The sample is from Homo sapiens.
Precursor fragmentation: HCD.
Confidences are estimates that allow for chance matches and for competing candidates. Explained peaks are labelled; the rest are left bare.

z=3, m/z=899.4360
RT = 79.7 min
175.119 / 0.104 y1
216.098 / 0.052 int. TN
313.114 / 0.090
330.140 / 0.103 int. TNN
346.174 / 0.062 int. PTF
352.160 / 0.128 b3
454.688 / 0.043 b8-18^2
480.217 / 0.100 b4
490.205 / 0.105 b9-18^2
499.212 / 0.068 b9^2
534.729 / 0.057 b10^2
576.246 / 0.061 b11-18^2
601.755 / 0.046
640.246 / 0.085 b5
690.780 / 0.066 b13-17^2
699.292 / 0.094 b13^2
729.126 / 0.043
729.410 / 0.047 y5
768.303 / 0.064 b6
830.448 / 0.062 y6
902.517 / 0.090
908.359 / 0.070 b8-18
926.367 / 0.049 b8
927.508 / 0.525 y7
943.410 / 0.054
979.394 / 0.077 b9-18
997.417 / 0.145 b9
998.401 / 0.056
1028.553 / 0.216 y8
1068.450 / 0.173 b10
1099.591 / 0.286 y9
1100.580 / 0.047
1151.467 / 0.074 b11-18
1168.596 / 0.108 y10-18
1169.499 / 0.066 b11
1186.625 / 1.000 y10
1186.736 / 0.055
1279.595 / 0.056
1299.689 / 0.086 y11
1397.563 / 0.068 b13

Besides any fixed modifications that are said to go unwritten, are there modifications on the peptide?
Yes, report carbamidomethylation on C5.

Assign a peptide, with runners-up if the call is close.
DVHQC(+57.02)QGTAATNNISATPTFLFFR
Confidence: almost certain

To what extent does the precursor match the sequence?
Error +1.8 ppm vs. calculated m/z 899.4344.

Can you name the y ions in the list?
y1, y5, y6, y7, y8, y9, y10 and y11.